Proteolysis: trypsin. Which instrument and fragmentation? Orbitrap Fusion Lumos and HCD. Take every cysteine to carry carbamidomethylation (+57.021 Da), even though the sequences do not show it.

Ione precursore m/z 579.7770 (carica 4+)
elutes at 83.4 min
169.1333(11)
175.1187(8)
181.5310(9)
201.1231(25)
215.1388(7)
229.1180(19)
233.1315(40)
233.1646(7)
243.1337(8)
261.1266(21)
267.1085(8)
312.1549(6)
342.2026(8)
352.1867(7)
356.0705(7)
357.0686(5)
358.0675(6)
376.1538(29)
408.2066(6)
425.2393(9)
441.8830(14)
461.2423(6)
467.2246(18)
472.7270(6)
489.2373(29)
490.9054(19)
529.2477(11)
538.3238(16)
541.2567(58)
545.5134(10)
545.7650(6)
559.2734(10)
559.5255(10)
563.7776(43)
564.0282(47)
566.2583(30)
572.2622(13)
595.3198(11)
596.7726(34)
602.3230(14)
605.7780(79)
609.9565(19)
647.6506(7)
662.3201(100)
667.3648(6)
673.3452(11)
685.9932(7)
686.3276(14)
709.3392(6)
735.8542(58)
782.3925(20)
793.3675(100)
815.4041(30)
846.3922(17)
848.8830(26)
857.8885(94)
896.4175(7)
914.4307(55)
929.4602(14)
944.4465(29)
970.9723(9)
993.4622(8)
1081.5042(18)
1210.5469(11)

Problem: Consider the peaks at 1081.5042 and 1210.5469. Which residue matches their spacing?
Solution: The separation is 129.0427, consistent with glutamate (E) at residue mass 129.0426.

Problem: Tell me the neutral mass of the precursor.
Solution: Using (m/z − 1.00728) × 4, the mass is 2315.079 Da.

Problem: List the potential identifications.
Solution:
#1 M[Oxidation]LDLLEDFLEHEGYKYER (0.99)

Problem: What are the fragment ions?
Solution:
m/z 175.1187: y1
m/z 467.2246: y3
m/z 595.3198: y4
m/z 815.4041: y6
m/z 408.2066: y6²⁺
m/z 944.4465: y7
m/z 472.7270: y7²⁺
m/z 1081.5042: y8
m/z 541.2567: y8²⁺
m/z 1210.5469: y9
m/z 605.7780: y9²⁺
m/z 662.3201: y10²⁺
m/z 441.8830: y10³⁺
m/z 735.8542: y11²⁺
m/z 490.9054: y11³⁺
m/z 793.3675: y12²⁺
m/z 529.2477: y12³⁺
m/z 857.8885: y13²⁺
m/z 572.2622: y13³⁺
m/z 914.4307: y14²⁺
m/z 609.9565: y14³⁺
m/z 970.9723: y15²⁺
m/z 647.6506: y15³⁺
m/z 685.9932: y16³⁺
m/z 261.1266: b2
m/z 376.1538: b3
m/z 489.2373: b4
m/z 602.3230: b5
m/z 846.3922: b7
m/z 993.4622: b8
m/z 596.7726: y9-H2O²⁺
m/z 848.8830: y13-H2O²⁺
m/z 312.1549: b3-CH4SO
m/z 425.2393: b4-CH4SO
m/z 538.3238: b5-CH4SO
m/z 667.3648: b6-CH4SO
m/z 782.3925: b7-CH4SO
m/z 929.4602: b8-CH4SO
m/z 233.1315: a2
m/z 461.2423: a4
m/z 563.7776: prec-CH4SO⁴⁺
m/z 201.1231: internal-LD-CO
m/z 215.1388: internal-LE-CO
m/z 229.1180: internal-LD
m/z 243.1337: internal-LE
m/z 267.1085: internal-EH
m/z 342.2026: internal-LDL
m/z 564.0282: prec-CH4SO⁴⁺+i
m/z 686.3276: y16³⁺+i